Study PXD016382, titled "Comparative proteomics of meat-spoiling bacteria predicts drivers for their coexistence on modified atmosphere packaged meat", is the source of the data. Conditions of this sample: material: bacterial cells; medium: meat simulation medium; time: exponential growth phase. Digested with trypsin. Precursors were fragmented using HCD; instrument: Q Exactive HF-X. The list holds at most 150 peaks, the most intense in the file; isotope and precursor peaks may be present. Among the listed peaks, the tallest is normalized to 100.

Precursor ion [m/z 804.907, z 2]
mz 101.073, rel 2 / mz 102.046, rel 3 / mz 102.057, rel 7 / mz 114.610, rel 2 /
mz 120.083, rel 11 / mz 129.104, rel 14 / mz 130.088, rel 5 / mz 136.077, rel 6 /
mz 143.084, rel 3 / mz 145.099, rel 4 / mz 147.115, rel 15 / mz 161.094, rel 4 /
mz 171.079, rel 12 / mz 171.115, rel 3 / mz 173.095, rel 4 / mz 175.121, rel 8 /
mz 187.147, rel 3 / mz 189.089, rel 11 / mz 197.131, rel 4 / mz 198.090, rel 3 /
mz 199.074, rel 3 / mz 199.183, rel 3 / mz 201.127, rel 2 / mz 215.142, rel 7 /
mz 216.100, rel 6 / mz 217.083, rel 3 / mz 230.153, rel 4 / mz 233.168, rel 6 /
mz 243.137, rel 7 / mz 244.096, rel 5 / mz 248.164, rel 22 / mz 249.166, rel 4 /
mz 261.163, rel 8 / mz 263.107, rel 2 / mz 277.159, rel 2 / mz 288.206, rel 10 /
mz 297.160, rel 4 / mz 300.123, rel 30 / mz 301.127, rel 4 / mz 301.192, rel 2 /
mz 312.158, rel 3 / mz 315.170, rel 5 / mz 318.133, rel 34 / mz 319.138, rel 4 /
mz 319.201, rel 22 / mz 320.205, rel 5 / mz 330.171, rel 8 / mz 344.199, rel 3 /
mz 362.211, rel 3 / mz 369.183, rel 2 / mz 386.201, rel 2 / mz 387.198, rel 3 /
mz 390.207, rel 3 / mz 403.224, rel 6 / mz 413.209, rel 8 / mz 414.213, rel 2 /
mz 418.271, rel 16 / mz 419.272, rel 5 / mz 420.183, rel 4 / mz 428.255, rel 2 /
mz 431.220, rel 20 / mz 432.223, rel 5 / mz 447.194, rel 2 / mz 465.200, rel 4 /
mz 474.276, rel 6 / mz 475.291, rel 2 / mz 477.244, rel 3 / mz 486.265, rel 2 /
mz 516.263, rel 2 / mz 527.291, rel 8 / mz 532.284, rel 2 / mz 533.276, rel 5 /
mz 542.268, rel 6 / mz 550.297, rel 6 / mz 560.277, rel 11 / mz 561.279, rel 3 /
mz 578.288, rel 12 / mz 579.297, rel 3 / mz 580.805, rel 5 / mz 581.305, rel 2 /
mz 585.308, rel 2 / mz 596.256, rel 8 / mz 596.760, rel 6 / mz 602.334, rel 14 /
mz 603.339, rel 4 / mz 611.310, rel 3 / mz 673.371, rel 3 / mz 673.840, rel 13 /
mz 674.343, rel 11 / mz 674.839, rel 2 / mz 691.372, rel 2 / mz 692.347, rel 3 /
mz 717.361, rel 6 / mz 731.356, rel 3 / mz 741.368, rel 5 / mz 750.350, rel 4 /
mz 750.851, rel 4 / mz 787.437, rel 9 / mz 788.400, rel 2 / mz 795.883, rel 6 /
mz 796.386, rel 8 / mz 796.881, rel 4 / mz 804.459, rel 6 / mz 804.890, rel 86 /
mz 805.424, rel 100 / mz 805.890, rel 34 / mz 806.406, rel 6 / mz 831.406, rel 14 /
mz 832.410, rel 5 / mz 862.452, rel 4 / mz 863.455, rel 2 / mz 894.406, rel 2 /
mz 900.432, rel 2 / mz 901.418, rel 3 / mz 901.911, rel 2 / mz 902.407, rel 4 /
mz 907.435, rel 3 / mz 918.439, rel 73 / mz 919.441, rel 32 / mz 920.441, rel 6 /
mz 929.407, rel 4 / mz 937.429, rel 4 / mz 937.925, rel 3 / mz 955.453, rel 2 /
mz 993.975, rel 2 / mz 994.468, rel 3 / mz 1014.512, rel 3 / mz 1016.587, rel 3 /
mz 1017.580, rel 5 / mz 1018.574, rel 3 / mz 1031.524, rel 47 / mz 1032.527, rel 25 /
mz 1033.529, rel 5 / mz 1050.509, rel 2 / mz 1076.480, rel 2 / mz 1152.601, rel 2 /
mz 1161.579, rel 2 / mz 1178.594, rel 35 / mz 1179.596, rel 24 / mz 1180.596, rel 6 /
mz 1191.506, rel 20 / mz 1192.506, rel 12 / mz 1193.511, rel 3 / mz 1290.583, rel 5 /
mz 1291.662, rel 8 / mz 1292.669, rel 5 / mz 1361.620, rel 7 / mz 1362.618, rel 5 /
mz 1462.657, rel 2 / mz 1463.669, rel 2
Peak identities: 101.073 (immonium Q) | 102.057 (immonium E) | 120.083 (immonium F) | 161.094 (a2+) | 171.079 (b2-H2O+) | 175.121 (y1+) | 189.089 (b2+) | 199.074 (int. SE-H2O) | 201.127 (int. IS) | 215.142 (int. EL-CO) | 216.100 (int. DQ-CO) | 217.083 (int. SE) | 233.168 (int. LF-CO) | 243.137 (int. EL) | 244.096 (int. DQ) | 261.163 (int. LF) | 288.206 (y2+) | 297.160 (int. ISN-H2O) | 300.123 (b3-H2O+) | 301.127 (b3-H2O+ iso1) | 312.158 (int. SEL-H2O) | 315.170 (int. ISN) | 318.133 (b3+) | 319.138 (b3+ iso1) | 330.171 (int. SEL) | 390.207 (int. ELF) | 403.224 (a4+) | 413.209 (b4-H2O+) | 414.213 (b4-H2O+ iso1) | 431.220 (b4+) | 432.223 (b4+ iso1) | 474.276 (y4+) | 477.244 (int. SELF) | 516.263 (y9++) | 550.297 (a5+) | 560.277 (b5-H2O+) | 561.279 (b5-H2O+ iso1) | 578.288 (b5+) | 579.297 (b5+ iso1) | 585.308 (y5-NH3+) | 602.334 (y5+) | 603.339 (y5+ iso1) | 691.372 (b6+) | 717.361 (y6+) | 796.386 (prec-NH3++) | 796.881 (prec-NH3++ iso1) | 831.406 (y7+) | 832.410 (y7+ iso1) | 900.432 (y8-H2O+) | 901.418 (y8-NH3+) | 918.439 (y8+) | 919.441 (y8+ iso1) | 920.441 (y8+ iso2) | 1031.524 (y9+) | 1032.527 (y9+ iso1) | 1033.529 (y9+ iso2) | 1178.594 (y10+) | 1179.596 (y10+ iso1) | 1180.596 (y10+ iso2)
Best candidate: TSELFISNDQGELR (confident)
Modified residues: none
Elemental formula: C68H109N19O26
Calculated mass: 1607.7791 Da
Intensity explained: 48%
Taxon: Leuconostoc gasicomitatum
Measured neutral mass: 1607.799 Da
Residues whose order the peaks leave open: T1-S2, G11-E12